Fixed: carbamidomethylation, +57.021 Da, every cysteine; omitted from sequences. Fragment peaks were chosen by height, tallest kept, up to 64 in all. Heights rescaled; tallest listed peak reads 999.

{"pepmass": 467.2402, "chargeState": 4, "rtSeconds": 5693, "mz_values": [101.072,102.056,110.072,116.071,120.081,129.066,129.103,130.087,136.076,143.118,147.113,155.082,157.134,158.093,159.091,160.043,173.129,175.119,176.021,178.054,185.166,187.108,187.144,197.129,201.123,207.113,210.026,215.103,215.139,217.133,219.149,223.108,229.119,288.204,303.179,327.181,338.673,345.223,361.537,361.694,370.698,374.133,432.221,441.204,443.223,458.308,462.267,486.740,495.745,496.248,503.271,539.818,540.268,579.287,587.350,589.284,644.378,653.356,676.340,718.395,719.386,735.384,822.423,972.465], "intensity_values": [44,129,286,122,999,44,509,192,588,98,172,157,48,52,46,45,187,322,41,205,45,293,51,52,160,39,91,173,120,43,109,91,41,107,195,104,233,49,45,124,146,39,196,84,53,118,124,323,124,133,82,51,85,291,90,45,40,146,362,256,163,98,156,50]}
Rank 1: M[+15.9949]RHVISYSLSPFEQR
Assignment confidence: 99%
Not ruled out: nothing close
Modified residues: oxidation on M1; Elemental formula: C82H128N24O24S; Mass error: +3.4 ppm; Share of listed intensity explained: 56%; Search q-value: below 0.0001; Protein: Cytochrome b-c1 complex subunit 8 (UQCRQ, O14949); Location: 11-25; Species: Homo sapiens; Residues the ladder does not order: M1-H3, Y7-S8, L9-S10
Interpreted peaks: {"101.072": "Q immonium", "102.056": "E immonium", "110.072": "H immonium", "120.081": "F immonium", "136.076": "Y immonium", "158.093": "y1-NH3", "173.129": "int. IS-CO", "175.119": "y1", "201.123": "int. IS", "303.179": "y2", "327.181": "b5(2+)", "338.673": "y5(2+)", "361.694": "b6-H2O(2+)", "370.698": "b6(2+)", "432.221": "y3", "441.204": "b3", "443.223": "b7-H2O(2+)", "486.740": "b8-H2O(2+)", "495.745": "b8(2+)", "496.248": "b8(2+) isotope", "540.268": "b4", "579.287": "y4", "653.356": "b5", "676.340": "y5", "972.465": "b8-H2O"}

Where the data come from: Species in the dataset: Homo sapiens and Mus musculus. The sample: material: iPSC-derived cardiomyocytes; time: day 39 of differentiation; extract: mitochondria-enriched protein extract. The protein sample was treated with trypsin for digestion. Instrument = Q Exactive.